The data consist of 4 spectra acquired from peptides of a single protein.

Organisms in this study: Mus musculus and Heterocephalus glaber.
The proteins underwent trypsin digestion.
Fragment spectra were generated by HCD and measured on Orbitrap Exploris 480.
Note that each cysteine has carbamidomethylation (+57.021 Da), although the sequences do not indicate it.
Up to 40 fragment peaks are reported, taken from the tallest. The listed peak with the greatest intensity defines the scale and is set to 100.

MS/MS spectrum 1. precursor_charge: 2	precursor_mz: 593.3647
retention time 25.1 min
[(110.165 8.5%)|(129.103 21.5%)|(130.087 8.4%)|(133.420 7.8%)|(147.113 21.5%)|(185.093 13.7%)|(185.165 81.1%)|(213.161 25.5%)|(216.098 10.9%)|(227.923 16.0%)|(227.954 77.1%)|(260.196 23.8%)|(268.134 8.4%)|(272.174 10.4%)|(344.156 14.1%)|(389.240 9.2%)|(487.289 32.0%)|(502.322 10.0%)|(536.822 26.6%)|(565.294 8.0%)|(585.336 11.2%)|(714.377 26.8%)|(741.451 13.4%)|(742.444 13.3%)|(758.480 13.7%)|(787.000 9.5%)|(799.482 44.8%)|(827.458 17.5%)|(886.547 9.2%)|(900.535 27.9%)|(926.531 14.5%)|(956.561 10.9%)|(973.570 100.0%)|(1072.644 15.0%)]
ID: IVSQQKLELK, 0.99
Fragment matches: 973.570 is y(8); 185.165 is a(2); 487.289 is y(8)(2+); 536.822 is y(9)(2+); 213.161 is b(2); 260.196 is y(2); 129.103 is y(1)-H2O; 147.113 is y(1); 1072.644 is y(9); 926.531 is b(8); 344.156 is int. SQQ; 758.480 is y(6); 741.451 is y(6)-NH3; 216.098 is int. SQ; 502.322 is y(4); 886.547 is y(7); 389.240 is y(3); 130.087 is y(1)-NH3

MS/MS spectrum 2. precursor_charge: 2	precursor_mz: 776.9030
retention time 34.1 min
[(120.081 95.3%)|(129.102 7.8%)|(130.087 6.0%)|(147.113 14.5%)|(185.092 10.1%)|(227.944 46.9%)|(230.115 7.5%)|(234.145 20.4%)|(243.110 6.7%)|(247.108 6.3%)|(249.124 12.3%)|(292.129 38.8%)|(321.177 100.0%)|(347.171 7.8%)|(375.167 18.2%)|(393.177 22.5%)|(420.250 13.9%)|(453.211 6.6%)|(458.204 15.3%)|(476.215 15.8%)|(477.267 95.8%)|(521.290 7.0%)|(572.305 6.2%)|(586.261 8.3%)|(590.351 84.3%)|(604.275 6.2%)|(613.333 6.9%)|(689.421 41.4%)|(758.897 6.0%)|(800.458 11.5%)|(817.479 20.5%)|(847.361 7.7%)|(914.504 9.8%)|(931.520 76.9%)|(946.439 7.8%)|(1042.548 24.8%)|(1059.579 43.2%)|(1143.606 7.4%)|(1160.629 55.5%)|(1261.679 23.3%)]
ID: SGFTTQNQVLGVSSK, 0.99
Fragment matches: 321.177 is y(3); 477.267 is y(5); 120.081 is immonium F; 590.351 is y(6); 931.520 is y(9); 1160.629 is y(11); 1059.579 is y(10); 689.421 is y(7); 292.129 is b(3); 1042.548 is y(10)-NH3; 1261.679 is y(12); 393.177 is b(4); 817.479 is y(8); 234.145 is y(2); 375.167 is b(4)-H2O; 476.215 is b(5)-H2O; 147.113 is y(1); 420.250 is y(4); 249.124 is int. FT; 800.458 is y(8)-NH3; 129.102 is y(1)-H2O; 847.361 is b(8)-NH3; 230.115 is int. TQ; 1143.606 is y(11)-NH3; 521.290 is y(10)-H2O(2+); 243.110 is int. QN; 572.305 is y(11)-NH3(2+); 604.275 is b(6)-H2O; 130.087 is y(1)-NH3

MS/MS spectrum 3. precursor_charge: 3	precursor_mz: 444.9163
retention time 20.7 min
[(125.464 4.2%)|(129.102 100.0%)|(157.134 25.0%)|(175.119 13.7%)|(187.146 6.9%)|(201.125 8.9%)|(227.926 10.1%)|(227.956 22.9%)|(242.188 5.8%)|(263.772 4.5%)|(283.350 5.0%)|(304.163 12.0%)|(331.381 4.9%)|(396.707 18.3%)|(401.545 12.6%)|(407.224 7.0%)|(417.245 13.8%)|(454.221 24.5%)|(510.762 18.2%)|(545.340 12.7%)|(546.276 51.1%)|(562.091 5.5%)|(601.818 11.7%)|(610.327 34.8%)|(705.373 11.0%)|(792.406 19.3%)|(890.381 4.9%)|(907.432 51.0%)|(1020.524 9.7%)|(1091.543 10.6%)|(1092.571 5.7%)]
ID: IKALDSCKIER, 0.99
Fragment matches: 546.276 is y(9)(2+); 907.432 is y(7); 610.327 is y(10)(2+); 454.221 is y(7)(2+); 792.406 is y(6); 396.707 is y(6)(2+); 510.762 is y(8)(2+); 417.245 is y(3); 175.119 is y(1); 545.340 is y(4); 304.163 is y(2); 601.818 is y(10)-NH3(2+); 705.373 is y(5); 1091.543 is y(9); 1020.524 is y(8); 407.224 is y(10)(3+); 242.188 is b(2)

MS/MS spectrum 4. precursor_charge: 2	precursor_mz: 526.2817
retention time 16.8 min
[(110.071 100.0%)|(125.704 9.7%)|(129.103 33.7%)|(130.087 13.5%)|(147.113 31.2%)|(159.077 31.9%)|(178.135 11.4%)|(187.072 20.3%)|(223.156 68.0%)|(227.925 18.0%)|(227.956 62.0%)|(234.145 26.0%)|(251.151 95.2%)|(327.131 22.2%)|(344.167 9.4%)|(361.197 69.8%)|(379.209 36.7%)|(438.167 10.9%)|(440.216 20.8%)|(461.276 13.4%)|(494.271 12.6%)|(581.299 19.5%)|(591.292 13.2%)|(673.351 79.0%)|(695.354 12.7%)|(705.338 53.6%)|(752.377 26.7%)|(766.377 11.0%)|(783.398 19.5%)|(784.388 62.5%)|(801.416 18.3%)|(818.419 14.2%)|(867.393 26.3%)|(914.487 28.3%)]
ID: HLQPDNLSK, 0.99
Fragment matches: 110.071 is immonium H; 251.151 is b(2); 673.351 is y(6); 361.197 is b(3)-H2O; 223.156 is a(2); 784.388 is y(7)-NH3; 705.338 is b(6); 379.209 is b(3); 129.103 is y(1)-H2O; 147.113 is y(1); 914.487 is y(8); 234.145 is y(2); 327.131 is int. PDN; 440.216 is int. PDNL; 783.398 is y(7)-H2O; 801.416 is y(7); 818.419 is b(7); 130.087 is y(1)-NH3; 461.276 is y(4); 591.292 is b(5); 344.167 is b(6)-H2O(2+)

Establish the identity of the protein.
Microsomal triglyceride transfer protein large subunit (MTTP, G5AP62, Heterocephalus glaber).

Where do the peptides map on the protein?
IKALDSCKIER (188-198), SGFTTQNQVLGVSSK (199-213), IVSQQKLELK (250-259), HLQPDNLSK (314-322).

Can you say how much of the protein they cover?
5% of the sequence (45 out of 894 residues).